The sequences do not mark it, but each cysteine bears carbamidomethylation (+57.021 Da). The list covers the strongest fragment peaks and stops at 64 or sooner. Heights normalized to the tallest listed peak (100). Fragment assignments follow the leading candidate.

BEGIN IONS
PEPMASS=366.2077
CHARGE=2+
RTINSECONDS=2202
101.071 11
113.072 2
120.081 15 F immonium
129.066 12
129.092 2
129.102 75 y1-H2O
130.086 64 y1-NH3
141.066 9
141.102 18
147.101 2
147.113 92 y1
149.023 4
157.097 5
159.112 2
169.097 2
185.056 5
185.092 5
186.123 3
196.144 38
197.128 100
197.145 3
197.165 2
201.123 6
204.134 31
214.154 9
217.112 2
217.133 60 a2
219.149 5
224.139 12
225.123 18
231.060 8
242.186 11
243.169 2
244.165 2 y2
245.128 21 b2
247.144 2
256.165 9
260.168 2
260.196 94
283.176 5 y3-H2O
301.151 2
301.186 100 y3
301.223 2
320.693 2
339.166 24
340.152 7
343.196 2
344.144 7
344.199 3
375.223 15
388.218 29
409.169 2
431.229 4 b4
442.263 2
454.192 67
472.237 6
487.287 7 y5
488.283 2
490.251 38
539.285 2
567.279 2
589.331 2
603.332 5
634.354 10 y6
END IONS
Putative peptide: PFSVGPK
Probability: 80%
Lower-ranked matches: PFVSGPK (prob. 5%)
Measured neutral mass: 730.401 Da

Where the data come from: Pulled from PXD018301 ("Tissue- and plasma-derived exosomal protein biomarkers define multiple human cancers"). The study covers Homo sapiens and Mus musculus. Sample details: strain: Pan02 (pancreatic cancer cell line); material: exosomes from cell culture supernatant; extract: sequential ultracentrifugation, tryptic digest. Enzymatic digestion was performed using trypsin. The experiment used HCD for fragmentation.